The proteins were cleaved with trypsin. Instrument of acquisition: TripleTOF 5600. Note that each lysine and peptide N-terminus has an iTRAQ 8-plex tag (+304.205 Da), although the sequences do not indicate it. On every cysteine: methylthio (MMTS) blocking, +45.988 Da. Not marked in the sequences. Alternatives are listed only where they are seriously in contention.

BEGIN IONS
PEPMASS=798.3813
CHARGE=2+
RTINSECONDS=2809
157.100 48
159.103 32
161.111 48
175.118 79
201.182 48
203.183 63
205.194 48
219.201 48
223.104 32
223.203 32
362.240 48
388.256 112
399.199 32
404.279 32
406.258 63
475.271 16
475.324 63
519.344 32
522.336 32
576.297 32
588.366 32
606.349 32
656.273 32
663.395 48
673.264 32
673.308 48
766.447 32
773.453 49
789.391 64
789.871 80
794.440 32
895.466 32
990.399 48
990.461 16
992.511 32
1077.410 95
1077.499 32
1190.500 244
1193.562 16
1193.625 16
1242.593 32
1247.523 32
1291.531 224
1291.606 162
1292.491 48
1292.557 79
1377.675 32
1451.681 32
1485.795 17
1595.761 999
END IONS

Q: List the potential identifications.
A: TLSGMESYCVR (confidence 99%)

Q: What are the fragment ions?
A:
y1 175.118
y8 990.399
y9 1077.410
y10 1190.500
b1 406.258
b2 519.344
b4 663.395
b5 794.440
b3-H2O 588.366
b7-H2O 992.511
a5 766.447
p-NH3^2 789.871